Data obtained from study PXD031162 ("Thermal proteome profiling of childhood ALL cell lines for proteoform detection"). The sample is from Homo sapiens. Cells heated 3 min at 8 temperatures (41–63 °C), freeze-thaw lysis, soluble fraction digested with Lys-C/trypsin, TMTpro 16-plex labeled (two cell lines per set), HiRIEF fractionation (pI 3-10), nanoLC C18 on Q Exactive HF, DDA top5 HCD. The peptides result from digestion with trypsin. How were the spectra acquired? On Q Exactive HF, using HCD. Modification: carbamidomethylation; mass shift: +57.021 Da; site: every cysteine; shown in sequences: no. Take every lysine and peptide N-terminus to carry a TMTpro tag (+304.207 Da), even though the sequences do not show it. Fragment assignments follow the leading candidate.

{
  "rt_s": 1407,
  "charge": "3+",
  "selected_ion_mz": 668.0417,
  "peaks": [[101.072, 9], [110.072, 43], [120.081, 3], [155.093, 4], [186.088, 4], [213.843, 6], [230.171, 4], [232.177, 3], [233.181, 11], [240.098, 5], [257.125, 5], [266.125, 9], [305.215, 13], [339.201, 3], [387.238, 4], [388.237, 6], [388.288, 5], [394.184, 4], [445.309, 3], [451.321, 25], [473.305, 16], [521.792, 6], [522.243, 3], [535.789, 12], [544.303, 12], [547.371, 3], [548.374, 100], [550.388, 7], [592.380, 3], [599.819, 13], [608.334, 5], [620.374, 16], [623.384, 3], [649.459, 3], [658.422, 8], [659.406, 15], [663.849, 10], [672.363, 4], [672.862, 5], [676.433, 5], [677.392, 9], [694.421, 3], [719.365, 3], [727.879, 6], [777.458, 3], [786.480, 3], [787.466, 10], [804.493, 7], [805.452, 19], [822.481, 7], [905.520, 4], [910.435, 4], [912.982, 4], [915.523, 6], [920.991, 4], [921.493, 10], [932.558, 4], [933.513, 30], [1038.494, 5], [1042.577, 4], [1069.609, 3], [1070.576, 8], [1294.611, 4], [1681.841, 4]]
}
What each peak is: 451.321 y1 +K, 548.374 y2 +P, 676.433 y3 +Q, 804.493 y4 +Q, 932.558 y5 +Q, 1069.609 y6 +H, 473.305 b2 +PA, 620.374 b3 +F, 677.392 b4 +G, 805.452 b5 +Q, 933.513 b6 +Q, 1070.576 b7 +H, 535.789 b7++, 599.819 b8++ +Q, 663.849 b9++ +Q, 727.879 b10++ +Q, 658.422 y3-H2O, 659.406 y3-NH3, 786.480 y4-H2O, 787.466 y4-NH3, 915.523 y5-NH3, 719.365 b10-NH3++, 445.309 a2, 592.380 a3, 777.458 a5, 905.520 a6, 1042.577 a7, 186.088 int GQ, 257.125 int QQ, 266.125 int QH, 394.184 int QQH, 522.243 int QQHQ, 101.072 immonium Q, 110.072 immonium H, 120.081 immonium F, 305.215 tag ion
Possible identities:
- PAFGQQHQQQPK [99%]
Modifications: only the fixed ones | Chemical formula: C77[13C]14H142N22[15N]4O24 | Calculated mass: 2001.1041 Da | Precursor error: -0.4 ppm | Share of listed intensity explained: 75% | Backbone bonds with an ion: 10 of 11 | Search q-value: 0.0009 | Protein: YLP motif-containing protein 1 (YLPM1, P49750) | Species: Homo sapiens